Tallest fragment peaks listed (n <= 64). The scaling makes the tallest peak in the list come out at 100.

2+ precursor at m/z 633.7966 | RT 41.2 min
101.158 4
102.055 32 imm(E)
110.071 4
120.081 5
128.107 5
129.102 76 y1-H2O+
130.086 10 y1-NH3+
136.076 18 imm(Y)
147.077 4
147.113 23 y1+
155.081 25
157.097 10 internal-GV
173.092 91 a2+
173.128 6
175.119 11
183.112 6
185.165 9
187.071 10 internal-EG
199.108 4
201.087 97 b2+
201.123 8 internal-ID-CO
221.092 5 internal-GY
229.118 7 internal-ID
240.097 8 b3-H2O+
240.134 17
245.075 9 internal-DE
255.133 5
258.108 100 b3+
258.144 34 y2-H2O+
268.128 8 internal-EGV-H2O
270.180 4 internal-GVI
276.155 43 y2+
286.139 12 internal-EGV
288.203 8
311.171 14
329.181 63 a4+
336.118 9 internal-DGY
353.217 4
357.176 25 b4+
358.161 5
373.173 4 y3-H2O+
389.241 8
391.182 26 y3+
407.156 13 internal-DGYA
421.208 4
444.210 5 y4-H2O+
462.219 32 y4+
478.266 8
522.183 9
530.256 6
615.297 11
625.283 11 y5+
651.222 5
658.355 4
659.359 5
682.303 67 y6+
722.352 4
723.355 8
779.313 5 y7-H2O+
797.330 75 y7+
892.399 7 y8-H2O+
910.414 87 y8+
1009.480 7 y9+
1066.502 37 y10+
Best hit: AEGVIDGYADEK, secure, 99%
PTMs: none
Chemical formula: C54H83N13O22
Share of listed intensity explained: 84%
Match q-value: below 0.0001
From protein: A-kinase anchor protein 9 (AKAP9, Q99996)
Neutral mass: 1265.579 Da

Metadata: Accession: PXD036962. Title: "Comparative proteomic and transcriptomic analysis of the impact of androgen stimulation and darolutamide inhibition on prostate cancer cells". The material is from Homo sapiens. Sample conditions: strain: VCaP; material: prostate cancer cell line. Proteolytic enzyme: trypsin. Recorded with HCD fragmentation (instrument: Q Exactive Plus).